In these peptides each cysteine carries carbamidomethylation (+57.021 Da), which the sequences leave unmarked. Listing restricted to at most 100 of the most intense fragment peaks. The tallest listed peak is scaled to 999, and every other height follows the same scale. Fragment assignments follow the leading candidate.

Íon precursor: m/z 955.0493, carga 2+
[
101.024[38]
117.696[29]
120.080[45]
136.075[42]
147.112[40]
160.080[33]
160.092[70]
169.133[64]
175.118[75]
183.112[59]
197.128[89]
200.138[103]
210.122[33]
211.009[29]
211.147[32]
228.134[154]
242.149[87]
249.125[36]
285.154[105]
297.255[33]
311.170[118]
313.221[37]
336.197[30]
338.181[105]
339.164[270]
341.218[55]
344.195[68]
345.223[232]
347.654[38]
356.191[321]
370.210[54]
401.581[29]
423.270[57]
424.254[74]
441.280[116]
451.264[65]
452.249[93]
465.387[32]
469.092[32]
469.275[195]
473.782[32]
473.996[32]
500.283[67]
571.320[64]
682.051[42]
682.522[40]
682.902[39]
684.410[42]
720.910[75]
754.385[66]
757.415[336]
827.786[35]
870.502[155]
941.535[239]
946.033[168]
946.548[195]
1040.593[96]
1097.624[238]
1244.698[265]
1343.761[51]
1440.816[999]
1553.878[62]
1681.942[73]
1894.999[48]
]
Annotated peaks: y1 +R (175.118), y3 +GI (345.223), y7 (757.415), y8 +I (870.502), y9 +A (941.535), y11 +GV (1097.624), y12 +F (1244.698), y13 +V (1343.761), y14 +P (1440.816), y14²⁺ (720.910), y17 +GAL (1681.942), b2 +QV (228.134), b3 +G (285.154), b4 +A (356.191), b5 +L (469.275), b2-H2O (210.122), b4-H2O (338.181), b4-NH3 (339.164), b5-H2O (451.264), b5-NH3 (452.249), a2 (200.138), a5 (441.280), parent-H2O²⁺ (946.033), int(PV-CO) (169.133), int(PV) (197.128), int(GAL) (242.149), int(VGAL) (341.218), int(PVF) (344.195), int(PVFGV) (500.283), int(PVFGVA) (571.320), F immonium (120.080)
Hits:
* QVGALPVFGVAIPTVDGIR (confident, 99%)
Molecular formula: C88H145N23O24
Precursor mass error: +0.4 ppm
Matched intensity: 75%
Order not fixed by the main ion series: Q1-V2, G9-V10, P13-D16, G17-I18

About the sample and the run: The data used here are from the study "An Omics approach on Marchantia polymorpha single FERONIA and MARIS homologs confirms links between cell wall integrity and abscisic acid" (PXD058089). Sample from Marchantia polymorpha. Recorded for this sample: run type: fraction series; material: thallus with rhizoids; pooled conditions: Tak-1, Tak-2, Mpfer-1, Mpmri-1; extract: strong cation exchange fractionation; fraction: SCX fraction 6. The digest was prepared with trypsin. Tandem mass spectra were obtained on Q Exactive Plus by means of HCD fragmentation.